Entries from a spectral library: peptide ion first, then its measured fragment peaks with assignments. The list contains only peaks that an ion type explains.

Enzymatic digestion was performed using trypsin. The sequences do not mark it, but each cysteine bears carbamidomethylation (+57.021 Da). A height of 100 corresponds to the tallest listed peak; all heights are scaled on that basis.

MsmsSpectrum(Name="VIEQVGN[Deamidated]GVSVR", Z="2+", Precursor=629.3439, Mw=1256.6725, mz=[175.119,185.164,213.159,215.139,240.097,243.133,258.107,274.187,339.165,342.201,357.176,371.191,449.740,460.287,470.260,517.308,614.325,632.335,689.356,788.424,899.457,916.481,1027.513,1045.525], i=[28.3,62.6,34.9,5.9,21.3,8.6,15.5,22.8,7.3,6.8,5.7,8.0,6.2,5.4,10.2,43.5,5.0,18.2,100.0,44.7,8.5,20.0,7.2,28.6], ion=["y1","a2","b2","internal IE-CO","internal EQ-H2O","internal IE","internal EQ","y2","internal EQV-H2O","b3","internal EQV","internal IEQ","y9-H2O++","y4","b4","y5","y6-H2O","y6","y7","y8","y9-NH3","y9","y10-H2O","y10"])
Confidence: 0.99